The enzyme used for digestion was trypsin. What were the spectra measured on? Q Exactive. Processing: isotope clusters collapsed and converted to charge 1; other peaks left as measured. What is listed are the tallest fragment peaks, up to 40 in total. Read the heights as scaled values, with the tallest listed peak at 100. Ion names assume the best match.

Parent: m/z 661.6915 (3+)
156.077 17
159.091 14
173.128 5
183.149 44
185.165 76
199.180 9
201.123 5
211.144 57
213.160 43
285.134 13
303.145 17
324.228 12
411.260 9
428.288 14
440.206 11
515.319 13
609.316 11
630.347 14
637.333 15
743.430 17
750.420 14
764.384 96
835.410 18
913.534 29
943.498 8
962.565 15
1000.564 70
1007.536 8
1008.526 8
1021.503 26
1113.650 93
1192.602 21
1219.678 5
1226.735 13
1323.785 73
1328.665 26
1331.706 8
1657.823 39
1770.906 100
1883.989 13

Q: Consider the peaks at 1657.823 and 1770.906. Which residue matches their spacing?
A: The gap comes to 113.083. The residue that fits is leucine or isoleucine (L/I), residue mass 113.084.

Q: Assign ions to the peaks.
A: 1770.906 = y15, 764.384 = y6, 185.165 = a2, 213.160 = b2, 1657.823 = y14, 1328.665 = y11, 1021.503 = y8, 156.077 = y1, 303.145 = y2, 962.565 = b9, 159.091 = imm W, 1883.989 = y16, 285.134 = y2-18, 609.316 = internal-PNLHF, 440.206 = y3, 173.128 = internal-LS-28, 201.123 = internal-LS, 1219.678 = b11

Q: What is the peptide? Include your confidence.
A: VLLSLEHGLWAPNLHFH
Est. probability: 99%